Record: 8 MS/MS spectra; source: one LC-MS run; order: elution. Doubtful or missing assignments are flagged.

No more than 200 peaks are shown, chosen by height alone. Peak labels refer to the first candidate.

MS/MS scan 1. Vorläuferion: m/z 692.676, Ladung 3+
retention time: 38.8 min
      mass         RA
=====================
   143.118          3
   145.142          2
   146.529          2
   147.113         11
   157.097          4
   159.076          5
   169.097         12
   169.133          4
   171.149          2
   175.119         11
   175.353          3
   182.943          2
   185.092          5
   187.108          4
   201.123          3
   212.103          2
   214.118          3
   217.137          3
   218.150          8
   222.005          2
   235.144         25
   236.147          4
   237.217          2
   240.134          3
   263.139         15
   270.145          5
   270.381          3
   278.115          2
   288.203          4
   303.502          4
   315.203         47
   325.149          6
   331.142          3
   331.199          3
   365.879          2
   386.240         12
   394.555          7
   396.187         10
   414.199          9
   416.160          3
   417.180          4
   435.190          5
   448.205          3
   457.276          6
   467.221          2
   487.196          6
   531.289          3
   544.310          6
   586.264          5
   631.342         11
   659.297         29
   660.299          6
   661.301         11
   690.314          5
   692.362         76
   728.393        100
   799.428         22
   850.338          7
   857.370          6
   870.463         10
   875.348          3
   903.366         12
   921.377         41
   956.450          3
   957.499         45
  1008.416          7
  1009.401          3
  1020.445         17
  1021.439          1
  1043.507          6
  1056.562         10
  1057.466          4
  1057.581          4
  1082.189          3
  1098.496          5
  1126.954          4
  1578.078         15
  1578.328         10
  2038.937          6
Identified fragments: 147.113 y1 +K, 218.150 y2 +A, 315.203 y3 +P, 386.240 y4 +A, 457.276 y5 +A, 544.310 y6 +S, 631.342 y7 +S, 728.393 y8 +P, 799.428 y9 +A, 870.463 y10 +A, 957.499 y11 +S, 1056.562 y12 +V, 201.123 b2 +LS, 435.190 b4 +SM(+15.99), 690.314 b7 +PSA, 850.338 b8 +C(+57.02), 921.377 b9 +A, 1020.445 b10 +V, 270.145 b3-H2O, 417.180 b4-H2O, 903.366 b9-H2O, 956.450 b10-CH4SO, 157.097 int PS-CO, 159.076 int SA, 169.097 int AP, 185.092 int PS, 187.108 int VS, 240.134 int AAP, 331.142 int C(+57.02)AV, 414.199 int PSSAA, 416.160 int PSAC(+57.02), 487.196 int PSAC(+57.02)A, 586.264 int PSAC(+57.02)AV, 1021.439 b10 M+1
Best candidate: LSSM(+15.99)PSAC(+57.02)AVVSAAPSSAAPAK [99%]
Modified residues: oxidation on M4 and carbamidomethylation on C8
Calculated mass: 2075.0027 Da
Bond coverage: 17 of 21
Neutral mass: 2075.006 Da

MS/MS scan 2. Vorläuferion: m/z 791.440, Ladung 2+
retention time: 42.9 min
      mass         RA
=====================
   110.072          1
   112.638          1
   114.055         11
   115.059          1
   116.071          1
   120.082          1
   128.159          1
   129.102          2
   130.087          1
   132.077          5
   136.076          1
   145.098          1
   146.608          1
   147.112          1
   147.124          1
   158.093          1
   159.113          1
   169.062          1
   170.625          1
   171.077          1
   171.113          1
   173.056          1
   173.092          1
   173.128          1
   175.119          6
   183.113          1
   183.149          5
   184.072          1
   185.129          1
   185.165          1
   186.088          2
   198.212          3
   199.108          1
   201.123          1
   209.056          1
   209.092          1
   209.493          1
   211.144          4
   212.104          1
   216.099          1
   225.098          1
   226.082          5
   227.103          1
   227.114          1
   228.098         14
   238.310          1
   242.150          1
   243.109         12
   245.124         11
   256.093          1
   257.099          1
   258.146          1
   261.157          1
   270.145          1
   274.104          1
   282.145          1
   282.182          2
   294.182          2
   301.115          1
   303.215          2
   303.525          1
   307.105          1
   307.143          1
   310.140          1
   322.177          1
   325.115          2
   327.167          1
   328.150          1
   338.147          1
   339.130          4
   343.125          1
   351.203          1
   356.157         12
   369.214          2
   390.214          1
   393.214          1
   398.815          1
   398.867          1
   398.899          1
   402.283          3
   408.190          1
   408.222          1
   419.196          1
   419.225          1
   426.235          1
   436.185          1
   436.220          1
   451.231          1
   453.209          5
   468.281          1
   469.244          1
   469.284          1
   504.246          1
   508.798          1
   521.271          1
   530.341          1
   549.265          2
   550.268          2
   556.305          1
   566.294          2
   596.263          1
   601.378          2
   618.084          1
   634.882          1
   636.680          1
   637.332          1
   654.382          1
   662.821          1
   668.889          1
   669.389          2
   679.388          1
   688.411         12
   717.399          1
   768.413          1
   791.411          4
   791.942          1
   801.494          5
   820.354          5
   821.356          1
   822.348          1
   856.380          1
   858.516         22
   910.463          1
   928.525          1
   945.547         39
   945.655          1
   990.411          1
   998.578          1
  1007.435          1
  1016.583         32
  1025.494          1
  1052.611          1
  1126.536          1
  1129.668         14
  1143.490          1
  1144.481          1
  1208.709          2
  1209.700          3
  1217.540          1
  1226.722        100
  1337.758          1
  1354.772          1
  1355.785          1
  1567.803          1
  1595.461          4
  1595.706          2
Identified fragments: 175.119 y1 +R, 303.215 y2 +K, 402.283 y3 +V, 530.341 y4 +Q, 601.378 y5 +A, 688.411 y6 +S, 801.494 y7 +L, 858.516 y8 +G, 945.547 y9 +S, 1016.583 y10 +A, 508.798 y10++, 1129.668 y11 +L, 1226.722 y12 +P, 1354.772 y13 +Q, 114.055 b1 +(+42.01)-A, 228.098 b2 +N, 356.157 b3 +Q, 453.209 b4 +P, 566.294 b5 +L, 637.332 b6 +A, 158.093 y1-NH3, 928.525 y9-NH3, 998.578 y10-H2O, 1208.709 y12-H2O, 1209.700 y12-NH3, 1337.758 y13-NH3, 668.889 y13-H2O++, 338.147 b3-H2O, 339.130 b3-NH3, 436.185 b4-NH3, 549.265 b5-NH3, 171.113 int GL, 173.128 int LS-CO, 183.113 int LS-H2O, 183.149 int PL-CO, 185.129 int LA, 201.123 int LS, 211.144 int PL, 216.099 int ASG, 243.109 int NQ, 258.146 int SGL, 282.182 int PLA, 369.214 int PLAS, 426.235 int PLASG, 115.059 b1 M+1, 1355.785 y13 M+1
Best candidate: (+42.01)-ANQPLASGLSAQVKR [99%]
Modified residues: acetylation on the N-terminus
Calculated mass: 1580.8635 Da
Bond coverage: 14 of 14
Neutral mass: 1580.865 Da

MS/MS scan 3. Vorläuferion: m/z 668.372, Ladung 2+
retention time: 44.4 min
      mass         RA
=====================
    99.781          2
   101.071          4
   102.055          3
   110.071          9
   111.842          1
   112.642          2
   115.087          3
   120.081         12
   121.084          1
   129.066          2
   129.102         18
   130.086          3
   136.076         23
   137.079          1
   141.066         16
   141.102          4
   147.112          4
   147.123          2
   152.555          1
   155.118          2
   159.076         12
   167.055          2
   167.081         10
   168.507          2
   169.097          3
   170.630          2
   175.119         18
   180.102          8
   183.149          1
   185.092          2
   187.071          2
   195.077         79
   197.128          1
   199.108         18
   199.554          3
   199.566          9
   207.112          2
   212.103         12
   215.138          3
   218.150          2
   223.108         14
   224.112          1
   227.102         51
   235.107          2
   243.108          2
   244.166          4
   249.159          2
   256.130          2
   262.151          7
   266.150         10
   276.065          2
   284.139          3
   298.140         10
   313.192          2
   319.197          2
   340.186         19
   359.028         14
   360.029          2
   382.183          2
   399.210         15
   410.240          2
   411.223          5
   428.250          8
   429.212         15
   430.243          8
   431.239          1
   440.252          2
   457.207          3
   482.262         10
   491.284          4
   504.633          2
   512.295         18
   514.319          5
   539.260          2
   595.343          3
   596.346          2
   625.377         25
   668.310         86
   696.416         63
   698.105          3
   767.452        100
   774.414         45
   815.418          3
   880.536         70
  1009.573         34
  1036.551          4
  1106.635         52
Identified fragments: 175.119 y1 +R, 262.151 y2 +S, 399.210 y3 +H, 512.295 y4 +I, 625.377 y5 +I, 696.416 y6 +A, 767.452 y7 +A, 880.536 y8 +I, 1009.573 y9 +E, 1106.635 y10 +P, 159.076 b2 +GT, 382.183 y3-NH3, 141.066 b2-H2O, 212.103 b3-H2O, 141.102 int AP-CO, 169.097 int AP, 199.108 int PE-CO, 227.102 int PE, 298.140 int APE, 340.186 int PEI, 411.223 int APEI, 482.262 int PEIAA, 595.343 int PEIAAI, 102.055 E immonium, 110.071 H immonium, 596.346 int PEIAAI M+1
Best candidate: GTAPEIAAIIHSR [99%]
Modified residues: none
Calculated mass: 1334.7306 Da
Bond coverage: 11 of 12
Neutral mass: 1334.729 Da

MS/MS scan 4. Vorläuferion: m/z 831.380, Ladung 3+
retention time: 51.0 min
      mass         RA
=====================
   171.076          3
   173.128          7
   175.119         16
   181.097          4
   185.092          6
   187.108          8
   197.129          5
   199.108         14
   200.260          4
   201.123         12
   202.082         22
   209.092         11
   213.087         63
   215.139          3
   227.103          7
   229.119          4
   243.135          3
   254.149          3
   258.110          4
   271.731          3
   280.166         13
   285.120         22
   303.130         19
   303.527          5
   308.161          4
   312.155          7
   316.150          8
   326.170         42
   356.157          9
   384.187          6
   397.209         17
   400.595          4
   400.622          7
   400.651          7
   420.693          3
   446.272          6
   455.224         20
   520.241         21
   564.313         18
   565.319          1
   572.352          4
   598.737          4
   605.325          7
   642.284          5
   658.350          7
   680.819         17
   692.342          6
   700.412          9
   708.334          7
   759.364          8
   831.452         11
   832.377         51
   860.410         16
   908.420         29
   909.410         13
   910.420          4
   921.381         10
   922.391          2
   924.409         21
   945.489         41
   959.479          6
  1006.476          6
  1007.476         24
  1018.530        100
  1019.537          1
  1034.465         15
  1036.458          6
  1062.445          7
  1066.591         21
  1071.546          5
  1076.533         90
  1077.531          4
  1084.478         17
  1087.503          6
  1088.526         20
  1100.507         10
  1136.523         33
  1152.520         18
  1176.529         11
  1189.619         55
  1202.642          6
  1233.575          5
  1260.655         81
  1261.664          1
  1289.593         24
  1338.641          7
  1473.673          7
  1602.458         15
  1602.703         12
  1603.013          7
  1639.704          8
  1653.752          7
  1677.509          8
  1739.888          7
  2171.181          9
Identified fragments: 692.342 y5, 908.420 y7 +TD, 1007.476 y8 +V, 1136.523 y9 +E, 921.381 y16++, 227.103 b2 +EP, 326.170 b3 +V, 209.092 b2-H2O, 308.161 b3-H2O, 520.241 b5-H2O, 199.108 a2
Best candidate: EPVPDLAM(+15.99)GDDSIEVTDEMREK [50%]; or EPVPDLAMGDDSIEVTDEM(+15.99)REK [40%]
Same sequence; the site is what is uncertain.
Neutral mass: 2491.118 Da

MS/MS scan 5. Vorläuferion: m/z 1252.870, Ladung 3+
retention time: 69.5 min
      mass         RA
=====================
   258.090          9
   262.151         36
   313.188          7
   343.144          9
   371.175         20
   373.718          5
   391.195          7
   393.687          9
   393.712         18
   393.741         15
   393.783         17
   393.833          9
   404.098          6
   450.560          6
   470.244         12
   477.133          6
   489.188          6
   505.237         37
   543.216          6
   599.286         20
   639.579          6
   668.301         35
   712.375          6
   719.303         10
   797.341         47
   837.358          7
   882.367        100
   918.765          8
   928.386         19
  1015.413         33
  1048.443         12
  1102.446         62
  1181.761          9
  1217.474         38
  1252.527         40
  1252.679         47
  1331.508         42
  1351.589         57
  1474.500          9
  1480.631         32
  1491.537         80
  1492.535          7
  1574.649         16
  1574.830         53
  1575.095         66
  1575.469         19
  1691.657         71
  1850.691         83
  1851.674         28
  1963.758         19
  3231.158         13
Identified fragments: 262.151 y2 +SR, 391.195 y3 +E, 505.237 y4 +N, 668.301 y5 +Y, 797.341 y6 +E, 928.386 y7 +M, 1015.413 y8 +S, 1102.446 y9 +S, 1217.474 y10 +D, 1331.508 y11 +N, 1491.537 y12 +C(+57.02), 1691.657 y14 +SL, 719.303 b6, 882.367 b7 +Y, 1351.589 b11, 1480.631 b12 +E, 543.216 y9-NH3++, 1474.500 y12-NH3, 258.090 int PC(+57.02), 313.188 int LAQ, 371.175 int PC(+57.02)L, 470.244 int PC(+57.02)LV, 599.286 int PC(+57.02)LVE, 1492.535 y12 M+1
Best candidate: KVDC(+57.02)SEYPC(+57.02)LVELAQIC(+57.02)SLC(+57.02)NDSSMEYNESR [99%]
Modified residues: carbamidomethylation on C4, carbamidomethylation on C9, carbamidomethylation on C17 and carbamidomethylation on C20
Calculated mass: 3755.5882 Da
Bond coverage: 16 of 30
Neutral mass: 3755.588 Da

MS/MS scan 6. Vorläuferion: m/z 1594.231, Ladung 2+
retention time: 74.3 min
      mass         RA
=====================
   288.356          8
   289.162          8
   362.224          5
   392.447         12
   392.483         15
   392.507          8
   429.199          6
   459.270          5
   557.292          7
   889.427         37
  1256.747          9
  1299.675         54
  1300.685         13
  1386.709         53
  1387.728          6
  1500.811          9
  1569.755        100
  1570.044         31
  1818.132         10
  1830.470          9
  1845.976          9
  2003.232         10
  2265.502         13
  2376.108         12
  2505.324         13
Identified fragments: 289.162 y3 +GGR, 459.270 y5 +GI, 889.427 y10, 1299.675 y14, 1386.709 y15 +S, 429.199 b4, 1300.685 y14 M+1
Best candidate: DAIEVGEVDEEEEDEISPLSLGGANMGIGGR [60%]
Neutral mass: 3186.447 Da

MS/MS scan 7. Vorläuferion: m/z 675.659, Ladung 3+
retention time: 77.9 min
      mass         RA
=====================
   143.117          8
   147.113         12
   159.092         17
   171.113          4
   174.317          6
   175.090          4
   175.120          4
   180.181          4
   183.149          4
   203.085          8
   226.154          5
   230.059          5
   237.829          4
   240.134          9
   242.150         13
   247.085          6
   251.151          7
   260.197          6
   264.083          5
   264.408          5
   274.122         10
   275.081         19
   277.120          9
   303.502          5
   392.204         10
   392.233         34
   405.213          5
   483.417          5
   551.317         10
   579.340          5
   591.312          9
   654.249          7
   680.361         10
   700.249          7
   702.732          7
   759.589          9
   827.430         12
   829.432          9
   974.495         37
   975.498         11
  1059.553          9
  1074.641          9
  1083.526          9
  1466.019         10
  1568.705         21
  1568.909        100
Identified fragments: 147.113 y1 +K, 260.197 y2 +I, 551.317 y4 +YQ, 680.361 y5 +E, 827.430 y6 +F, 974.495 y7 +F, 275.081 b2 +NC(+57.02), 405.213 y6-H2O++, 247.085 a2, 242.150 int AAV, 274.122 int MAA, 975.498 y7 M+1
Best candidate: NC(+57.02)MAAVFEKFFEYQIK [90%]
Modified residues: carbamidomethylation on C2
Calculated mass: 2023.9536 Da
Bond coverage: 7 of 15
Neutral mass: 2023.955 Da

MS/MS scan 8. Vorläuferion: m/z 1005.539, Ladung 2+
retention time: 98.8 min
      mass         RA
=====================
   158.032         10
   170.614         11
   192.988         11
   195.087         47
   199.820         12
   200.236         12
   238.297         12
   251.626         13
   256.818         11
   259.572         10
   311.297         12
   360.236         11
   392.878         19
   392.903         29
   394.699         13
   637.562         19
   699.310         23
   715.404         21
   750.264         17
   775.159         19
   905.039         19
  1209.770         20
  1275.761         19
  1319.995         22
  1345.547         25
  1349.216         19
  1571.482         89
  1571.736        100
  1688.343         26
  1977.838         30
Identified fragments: 715.404 y7, 195.087 b2 +GH, 699.310 b6
Best candidate: GHFDELIQLLEAGLGLER [60%]
Neutral mass: 2009.063 Da

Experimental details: The sample comes from Schistosoma mansoni. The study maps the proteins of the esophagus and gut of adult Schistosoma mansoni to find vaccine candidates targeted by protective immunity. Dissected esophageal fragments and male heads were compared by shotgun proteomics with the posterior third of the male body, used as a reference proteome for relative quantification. The digest was prepared with trypsin.